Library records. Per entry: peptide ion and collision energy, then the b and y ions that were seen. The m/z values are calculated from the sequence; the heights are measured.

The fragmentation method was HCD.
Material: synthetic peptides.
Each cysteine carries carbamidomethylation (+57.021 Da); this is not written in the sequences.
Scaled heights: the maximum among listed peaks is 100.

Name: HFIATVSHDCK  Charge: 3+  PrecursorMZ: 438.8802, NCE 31
147.113 14 y1
280.118 25 y4²⁺
285.135 100 b2
285.655 2 b5²⁺
307.143 97 y2
323.634 28 y5²⁺
373.169 5 y6²⁺
378.706 1 b7²⁺
398.219 42 b3
422.170 48 y3
423.692 7 y7²⁺
447.235 3 b8²⁺
459.211 8 y8²⁺
469.256 57 b4
504.749 16 b9²⁺
515.753 4 y9²⁺
559.229 44 y4
570.303 36 b5
584.764 1 b10²⁺
589.287 2 y10²⁺
646.261 92 y5
669.372 6 b6
745.330 20 y6
756.404 5 b7
846.377 19 y7
917.415 35 y8
1030.499 1 y9

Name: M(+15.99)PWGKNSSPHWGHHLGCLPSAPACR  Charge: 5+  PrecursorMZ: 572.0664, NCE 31
175.119 7 y1
252.123 63 y4²⁺
287.642 4 y5²⁺
335.150 7 y2
379.684 5 y7²⁺
406.187 26 y3
431.175 3 b3
503.239 100 y4
552.581 6 b14³⁺
569.759 3 b10²⁺
574.277 12 y5
590.276 4 b15³⁺
609.283 5 b16³⁺
661.309 15 y6
662.626 37 b17³⁺
700.321 27 b18³⁺
758.361 8 y7
759.838 4 b13²⁺
761.683 6 b20³⁺
828.368 5 b14²⁺
993.436 3 b17²⁺
1049.978 5 b18²⁺

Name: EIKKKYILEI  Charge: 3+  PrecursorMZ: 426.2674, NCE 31
132.102 100 y1
243.134 45 b2
452.287 5 b7²⁺
508.829 8 b8²⁺
573.350 6 b9²⁺
790.482 8 b6
903.566 19 b7

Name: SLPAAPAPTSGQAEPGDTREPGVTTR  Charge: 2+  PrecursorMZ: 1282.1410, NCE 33
175.119 19 y1
201.123 3 b2
276.167 4 y2
298.176 6 b3
369.213 11 b4
377.214 6 y3
440.250 10 b5
608.340 2 b7
630.357 72 y6
759.400 11 y7
835.908 4 y16²⁺
879.424 3 y17²⁺
978.474 10 y19²⁺
1016.548 100 y9
1062.519 21 y21²⁺
1098.038 14 y22²⁺
1149.590 4 b13
1182.083 28 y24²⁺
1238.625 4 y25²⁺
1278.632 11 b14
1285.650 30 y12
1547.734 9 b17
1933.925 6 b20

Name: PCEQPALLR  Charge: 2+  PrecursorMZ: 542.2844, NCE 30
175.119 21 y1
258.091 54 b2
288.203 5 y2
387.133 24 b3
472.324 3 y4
493.758 18 y8²⁺
515.192 31 b4
569.377 100 y5
697.436 37 y6
796.366 5 b7
826.478 76 y7
909.450 4 b8
986.509 66 y8

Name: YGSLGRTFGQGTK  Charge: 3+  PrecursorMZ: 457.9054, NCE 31
147.113 10 y1
221.092 9 b2
248.160 2 y2
305.182 4 y3
308.124 2 b3
369.693 1 y7²⁺
476.254 13 y9²⁺
490.262 3 y5
532.796 11 y10²⁺
576.312 33 y11²⁺
604.823 100 y12²⁺
637.330 3 y6
738.378 1 y7
951.501 2 y9

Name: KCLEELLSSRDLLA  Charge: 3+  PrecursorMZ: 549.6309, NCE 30
203.139 11 y2
289.133 2 b2
330.655 1 b5²⁺
381.211 1 y7²⁺
387.197 2 b6²⁺
402.217 2 b3
437.753 1 y8²⁺
443.739 2 b7²⁺
487.255 2 b8²⁺
587.351 2 y5
608.821 2 b10²⁺
660.302 28 b5
666.335 51 b11²⁺
674.383 11 y6
722.877 100 b12²⁺
761.415 60 y7
773.386 44 b6
779.419 30 b13²⁺
874.499 12 y8
886.470 5 b7
987.583 1 y9

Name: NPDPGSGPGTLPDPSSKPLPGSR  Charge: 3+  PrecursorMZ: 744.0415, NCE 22
212.103 25 b2
327.130 14 b3
513.291 100 y10²⁺
568.236 2 b6
619.330 15 y12²⁺
625.258 4 b7
626.362 9 y6
675.872 5 y13²⁺
803.433 16 y16²⁺
831.944 13 y17²⁺
875.460 2 y18²⁺
880.380 2 b10
903.971 4 y19²⁺
952.497 91 y20²⁺
993.464 7 b11
1010.011 9 y21²⁺
1025.574 4 y10
1205.543 29 b13

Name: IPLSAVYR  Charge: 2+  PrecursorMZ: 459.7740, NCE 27
175.119 1 y1
211.144 19 b2
254.648 1 y4²⁺
324.228 1 b3
338.182 1 y2
354.706 1 y6²⁺
403.232 100 y7²⁺
411.260 1 b4
437.251 2 y3
482.297 1 b5
508.288 5 y4
581.366 1 b6
595.320 29 y5
708.404 18 y6
805.457 12 y7

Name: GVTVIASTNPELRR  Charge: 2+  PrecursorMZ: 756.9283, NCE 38
157.097 28 b2
175.119 55 y1
258.145 100 b3
331.220 3 y2
357.213 33 b4
443.249 3 y7²⁺
444.304 15 y3
470.297 6 b5
486.765 5 y8²⁺
522.283 9 y9²⁺
541.334 3 b6
578.825 17 y10²⁺
628.359 18 y11²⁺
628.366 18 b7
669.872 2 b13²⁺
670.399 16 y5
678.883 24 y12²⁺
728.418 3 y13²⁺
784.442 5 y6
843.457 2 b9
885.490 7 y7
972.522 15 y8
1043.559 35 y9
1156.643 19 y10
1255.712 4 y11
1338.738 6 b13
1356.759 13 y12